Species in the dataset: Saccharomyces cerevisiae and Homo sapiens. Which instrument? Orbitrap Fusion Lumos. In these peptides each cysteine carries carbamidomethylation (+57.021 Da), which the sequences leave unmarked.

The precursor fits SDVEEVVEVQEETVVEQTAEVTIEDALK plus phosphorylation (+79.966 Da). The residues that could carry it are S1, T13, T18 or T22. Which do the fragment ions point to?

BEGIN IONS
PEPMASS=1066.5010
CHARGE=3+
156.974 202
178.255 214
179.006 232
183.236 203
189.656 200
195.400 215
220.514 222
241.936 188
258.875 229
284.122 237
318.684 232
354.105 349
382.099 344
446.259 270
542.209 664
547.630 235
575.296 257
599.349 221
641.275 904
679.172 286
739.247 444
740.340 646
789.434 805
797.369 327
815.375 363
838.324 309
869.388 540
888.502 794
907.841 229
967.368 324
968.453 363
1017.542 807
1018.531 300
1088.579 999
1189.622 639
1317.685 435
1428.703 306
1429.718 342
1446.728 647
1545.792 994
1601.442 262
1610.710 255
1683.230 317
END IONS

S1 accounts for b3 at 382.099, b6 at 739.247 and b8 at 967.368, which T13 cannot do. Compatible with y11 at 1189.622, y13 at 1446.728 and y14 at 1545.792: S1. Not compatible: T18. Supporting ion data: y9 at 1017.542, y10 at 1088.579 and y14 at 1545.792. Fit: S1, not T22. The modified site is S1, giving S[+79.9663]DVEEVVEVQEETVVEQTAEVTIEDALK.

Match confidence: 99%
Peak labels:
y4 446.259
y5 575.296
y7 789.434
y8 888.502
y9 1017.542
y10 1088.579
y11 1189.622
y12 1317.685
y13 1446.728
y14 1545.792
b3 382.099
b6 739.247
b7 838.324
b8 967.368
y13-18 1428.703
b3-98 284.122
b5-98 542.209
b6-98 641.275
b7-98 740.340
b8-98 869.388
b9-98 968.453
a3 354.105
y9 iso1 1018.531
y13-18 iso1 1429.718